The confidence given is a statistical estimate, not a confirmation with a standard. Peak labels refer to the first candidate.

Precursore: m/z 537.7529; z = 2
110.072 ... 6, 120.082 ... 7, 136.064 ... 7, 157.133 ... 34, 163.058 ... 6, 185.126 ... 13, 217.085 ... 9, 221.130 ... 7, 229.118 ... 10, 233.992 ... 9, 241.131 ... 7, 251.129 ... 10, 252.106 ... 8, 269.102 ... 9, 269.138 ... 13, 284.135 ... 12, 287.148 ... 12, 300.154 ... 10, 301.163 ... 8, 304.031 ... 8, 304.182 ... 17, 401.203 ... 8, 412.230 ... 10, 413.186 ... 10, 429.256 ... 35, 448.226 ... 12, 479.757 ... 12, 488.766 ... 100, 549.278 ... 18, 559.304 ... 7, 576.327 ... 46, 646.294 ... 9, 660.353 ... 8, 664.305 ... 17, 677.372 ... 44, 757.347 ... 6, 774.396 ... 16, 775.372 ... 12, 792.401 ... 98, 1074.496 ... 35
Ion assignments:
b2: 185.126
b3: 300.154
b4: 401.203
y4-H3PO4: 429.256
y5-H3PO4: 576.327
y6-H3PO4: 677.372
y6-H2O: 757.347
y7-H3PO4: 792.401
a2: 157.133
parent-H3PO4^2+: 488.766
parent: 1074.496
int LD: 229.118
imm(F): 120.082
Possible identities:
1. ALDTFGS(+79.97)RK, near certain
PTMs: phosphorylation on S7
Theoretical neutral mass: 1073.4907 Da
Precursor mass error: +0.5 ppm
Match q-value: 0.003

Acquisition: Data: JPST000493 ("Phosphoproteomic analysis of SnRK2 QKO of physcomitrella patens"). The sample: organism: Physcomitrella patens. Enzymatic digestion was performed using trypsin. Recorded on TripleTOF 5600.